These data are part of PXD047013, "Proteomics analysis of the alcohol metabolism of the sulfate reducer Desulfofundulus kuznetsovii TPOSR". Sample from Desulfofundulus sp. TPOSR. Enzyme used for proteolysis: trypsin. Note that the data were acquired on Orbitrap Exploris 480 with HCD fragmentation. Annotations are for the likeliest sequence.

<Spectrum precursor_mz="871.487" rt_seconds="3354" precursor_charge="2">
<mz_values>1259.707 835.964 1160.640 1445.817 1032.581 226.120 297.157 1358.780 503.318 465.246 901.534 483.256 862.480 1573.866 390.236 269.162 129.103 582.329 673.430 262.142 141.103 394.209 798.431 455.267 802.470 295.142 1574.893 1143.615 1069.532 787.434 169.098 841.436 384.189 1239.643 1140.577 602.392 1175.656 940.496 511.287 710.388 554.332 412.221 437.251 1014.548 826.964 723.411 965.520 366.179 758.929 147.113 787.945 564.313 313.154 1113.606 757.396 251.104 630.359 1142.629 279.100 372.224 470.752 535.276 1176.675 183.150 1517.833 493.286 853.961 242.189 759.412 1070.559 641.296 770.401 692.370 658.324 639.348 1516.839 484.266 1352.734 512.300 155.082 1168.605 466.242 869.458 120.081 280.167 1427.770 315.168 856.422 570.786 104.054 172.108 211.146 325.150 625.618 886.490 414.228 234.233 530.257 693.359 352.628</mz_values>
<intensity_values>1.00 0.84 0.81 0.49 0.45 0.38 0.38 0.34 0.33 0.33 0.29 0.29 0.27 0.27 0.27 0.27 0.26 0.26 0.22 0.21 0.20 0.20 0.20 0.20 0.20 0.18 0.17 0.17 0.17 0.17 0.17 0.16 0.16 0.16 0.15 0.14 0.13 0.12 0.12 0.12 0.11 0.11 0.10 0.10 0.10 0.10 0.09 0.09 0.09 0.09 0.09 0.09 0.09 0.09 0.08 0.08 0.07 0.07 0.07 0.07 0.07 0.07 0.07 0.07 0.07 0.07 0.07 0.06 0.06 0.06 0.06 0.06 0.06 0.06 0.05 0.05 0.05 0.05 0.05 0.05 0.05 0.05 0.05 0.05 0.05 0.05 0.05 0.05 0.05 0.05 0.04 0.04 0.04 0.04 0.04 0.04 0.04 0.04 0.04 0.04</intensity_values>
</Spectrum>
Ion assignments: y1 +K at 147.113; y2 +D at 262.142; y3 +K at 390.236; y4 +L at 503.318; y5 +V at 602.392; y6 +A at 673.430; y7 +E at 802.470; y8 +V at 901.534; y9 +M at 1032.581; y10 +Q at 1160.640; y11 +V at 1259.707; y11^2+ at 630.359; y12 +V at 1358.780; y13 +S at 1445.817; y13^2+ at 723.411; y14 +A at 1516.839; y14^2+ at 758.929; y15 +G at 1573.866; y15^2+ at 787.434; y16^2+ +P at 835.964; b2 +AP at 169.098; b3 +G at 226.120; b4 +A at 297.157; b5 +S at 384.189; b6 +V at 483.256; b7 +V at 582.329; b8 +Q at 710.388; b9 +M at 841.436; b10 +V at 940.496; b11 +E at 1069.532; b12 +A at 1140.577; b13 +V at 1239.643; b14 +L at 1352.734; b16^2+ +KD at 798.431; y1-H2O at 129.103; y3-H2O at 372.224; y10-H2O at 1142.629; y10-NH3 at 1143.615; y16-H2O^2+ at 826.964; b5-H2O at 366.179; b6-H2O at 465.246; b7-H2O at 564.313; b8-H2O at 692.370; b8-NH3 at 693.359; a2 at 141.103; a4 at 269.162; a6 at 455.267; a7 at 554.332; p-H2O^2+ at 862.480; internal-PG at 155.082; internal-LK at 242.189; internal-PGAS at 313.154; internal-GASV at 315.168; internal-PGASV at 412.221; internal-PGASVV at 511.287; Imm-M at 104.054; y14 isotope at 1517.833
Proposed sequence: APGASVVQMVEAVLKDK [0.99]
Chemical formula: C76H132N20O24S
Theoretical neutral mass: 1740.9444 Da
Bonds covered: 16 of 16
Protein match: Malate dehydrogenase (mdh, A0A1M6BJ77)
Order taken from the database: none